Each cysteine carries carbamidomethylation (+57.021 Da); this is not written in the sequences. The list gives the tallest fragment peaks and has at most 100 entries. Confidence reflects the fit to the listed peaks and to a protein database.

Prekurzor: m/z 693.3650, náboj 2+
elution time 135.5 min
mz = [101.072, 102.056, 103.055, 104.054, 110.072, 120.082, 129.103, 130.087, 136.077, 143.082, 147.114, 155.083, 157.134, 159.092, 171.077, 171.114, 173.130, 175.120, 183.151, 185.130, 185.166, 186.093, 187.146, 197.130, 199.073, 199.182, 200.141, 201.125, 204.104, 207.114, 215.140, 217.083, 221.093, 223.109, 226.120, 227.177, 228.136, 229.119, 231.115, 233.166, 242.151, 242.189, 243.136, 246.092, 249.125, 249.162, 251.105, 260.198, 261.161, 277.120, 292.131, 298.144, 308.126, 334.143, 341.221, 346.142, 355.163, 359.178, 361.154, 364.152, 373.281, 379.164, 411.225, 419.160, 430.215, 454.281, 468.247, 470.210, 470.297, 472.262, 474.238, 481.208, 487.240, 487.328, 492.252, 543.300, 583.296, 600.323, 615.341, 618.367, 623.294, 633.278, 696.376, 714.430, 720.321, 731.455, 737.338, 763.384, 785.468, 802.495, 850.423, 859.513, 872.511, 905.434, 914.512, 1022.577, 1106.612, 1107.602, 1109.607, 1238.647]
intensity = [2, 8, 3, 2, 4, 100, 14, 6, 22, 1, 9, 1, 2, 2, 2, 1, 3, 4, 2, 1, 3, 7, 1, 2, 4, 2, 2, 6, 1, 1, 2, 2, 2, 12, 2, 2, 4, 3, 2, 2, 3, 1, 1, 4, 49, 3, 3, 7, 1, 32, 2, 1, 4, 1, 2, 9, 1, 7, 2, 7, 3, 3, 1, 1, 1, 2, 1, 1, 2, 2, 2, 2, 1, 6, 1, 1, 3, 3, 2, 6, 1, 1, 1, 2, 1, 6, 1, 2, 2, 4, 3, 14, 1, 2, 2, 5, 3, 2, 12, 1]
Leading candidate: FESYGALMNLIK (confidence 99%)
Modified residues: none
Formula: C64H100N14O18S
Calculated monoisotopic mass: 1384.7061 Da
Mass error: +6.8 ppm
Bonds covered: 11 of 11
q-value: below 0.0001
From protein: Ssh1p (SSH1, A0A1D8PDL0)
Precursor neutral mass: 1384.715 Da
Peaks accounted for: [(120.082, "imm F"), (249.125, "a2"), (277.120, "b2"), (136.077, "imm Y"), (859.513, "y8"), (129.103, "y1-H2O"), (1109.607, "y10"), (223.109, "internal SY-CO"), (147.114, "y1"), (346.142, "b3-H2O"), (102.056, "imm E"), (364.152, "b3"), (260.198, "y2"), (359.178, "internal LMN"), (618.367, "y5"), (487.328, "y4"), (731.455, "y6"), (130.087, "y1-NH3"), (1022.577, "y9"), (199.073, "internal ES-H2O"), (308.126, "internal SYG"), (246.092, "internal MN"), (802.495, "y7"), (228.136, "internal NL"), (242.151, "internal GAL"), (373.281, "y3"), (379.164, "internal SYGA"), (251.105, "internal SY"), (199.182, "internal LI-CO"), (472.262, "internal LMNL"), (104.054, "imm M"), (292.131, "internal YGA"), (217.083, "internal ES"), (221.093, "internal YG"), (341.221, "internal NLI"), (200.141, "internal NL-CO"), (714.430, "y6-NH3"), (227.177, "internal LI"), (157.134, "internal AL-CO"), (470.297, "y4-NH3"), (785.468, "y7-NH3"), (1238.647, "y11"), (185.130, "internal AL"), (242.189, "y2-H2O"), (430.215, "internal ALMN")]

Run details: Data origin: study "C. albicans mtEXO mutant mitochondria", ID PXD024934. The sample was obtained from Candida albicans. Conditions of this sample: material: isolated mitochondria; extract: FASP trypsin digest. Protein digestion was performed with trypsin. MS/MS on LTQ Orbitrap Elite, fragmentation by HCD.